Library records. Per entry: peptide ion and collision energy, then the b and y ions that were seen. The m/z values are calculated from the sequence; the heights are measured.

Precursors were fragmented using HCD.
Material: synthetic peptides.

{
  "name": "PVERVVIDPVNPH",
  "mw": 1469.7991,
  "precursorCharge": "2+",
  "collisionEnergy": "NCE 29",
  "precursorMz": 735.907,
  "Mz": [156.077,197.128,253.130,367.172,454.764,482.272,503.290,552.824,563.294,573.325,609.846,658.372,678.321,680.409,793.493,908.520,1104.641,1218.684],
  "i": [33,2,100,11,4,2,5,3,33,1,6,1,3,3,6,62,11,39],
  "label": ["y1","b2","y2","y3","b8++","b4","b9++","b10++","y5","y10++","b11++","b12++","y6","b6","b7","b8","b10","b11"]
}

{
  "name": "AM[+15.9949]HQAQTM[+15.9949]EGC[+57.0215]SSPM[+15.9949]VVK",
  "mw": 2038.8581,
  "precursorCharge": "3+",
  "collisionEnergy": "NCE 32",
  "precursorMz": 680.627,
  "Mz": [147.113,219.080,246.181,356.139,392.674,466.192,484.197,530.713,555.234,559.224,589.338,676.370,683.293,763.402,784.341,923.432,931.376,980.454,1109.497],
  "i": [43,12,27,18,15,11,36,19,38,19,76,41,54,100,29,56,20,70,54],
  "label": ["y1","b2","y2","b3","b7++","b8++","b4","b9++","b5","b10++","y5","y6","b6","y7","b7","y8","b8","y9","y10"]
}

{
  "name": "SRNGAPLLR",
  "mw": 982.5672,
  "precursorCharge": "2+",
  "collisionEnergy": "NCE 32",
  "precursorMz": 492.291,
  "Mz": [175.119,244.140,288.203,292.151,358.183,448.775,486.242,498.340,569.377,626.398,696.379,740.441,809.463],
  "i": [100,11,9,17,5,7,29,38,6,24,46,55,37],
  "label": ["y1","b2","y2","b6++","b3","y8++","b5","y4","y5","y6","b7","y7","b8"]
}

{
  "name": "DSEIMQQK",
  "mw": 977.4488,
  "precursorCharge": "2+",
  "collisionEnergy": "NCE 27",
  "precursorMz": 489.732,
  "Mz": [147.113,203.066,275.171,388.702,432.218,704.292,776.397,863.429],
  "i": [34,44,19,2,5,4,100,6],
  "label": ["y1","b2","y2","y6++","y7++","b6","y6","y7"]
}